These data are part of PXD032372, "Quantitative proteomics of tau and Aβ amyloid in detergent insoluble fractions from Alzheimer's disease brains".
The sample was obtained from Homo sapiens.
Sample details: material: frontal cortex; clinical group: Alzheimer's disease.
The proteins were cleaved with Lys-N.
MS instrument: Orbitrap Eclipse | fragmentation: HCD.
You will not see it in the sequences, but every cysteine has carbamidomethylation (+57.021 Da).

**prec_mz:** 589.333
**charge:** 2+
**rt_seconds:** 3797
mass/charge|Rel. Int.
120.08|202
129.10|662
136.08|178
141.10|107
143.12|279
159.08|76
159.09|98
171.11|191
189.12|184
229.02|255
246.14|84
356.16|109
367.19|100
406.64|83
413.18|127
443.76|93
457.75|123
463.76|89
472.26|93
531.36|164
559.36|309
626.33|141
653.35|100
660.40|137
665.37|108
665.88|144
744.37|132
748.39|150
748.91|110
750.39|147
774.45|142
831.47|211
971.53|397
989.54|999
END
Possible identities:
#1 KVAFITGGGTGLG 99%
Elemental formula: C53H88N14O16
Calculated mass: 1176.6503 Da
Bond coverage: 6 of 12
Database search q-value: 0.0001
Protein match: 2,4-dienoyl-CoA reductase [(3E)-enoyl-CoA-producing], mitochondrial (DECR1, Q16698)
Species: Homo sapiens
Observed mass: 1176.651 Da
Residues whose order the peaks leave open: K1-I5, L12-G13
What each peak is: 989.54 b11 | 971.53 b11-H2O | 559.36 b5 | 831.47 b9 | 120.08 Imm-F | 171.11 y2-H2O | 189.12 y2 | 531.36 a5 | 774.45 b8 | 660.40 b6 | 457.75 b10-H2O^2 | 246.14 y3 | 159.08 int TG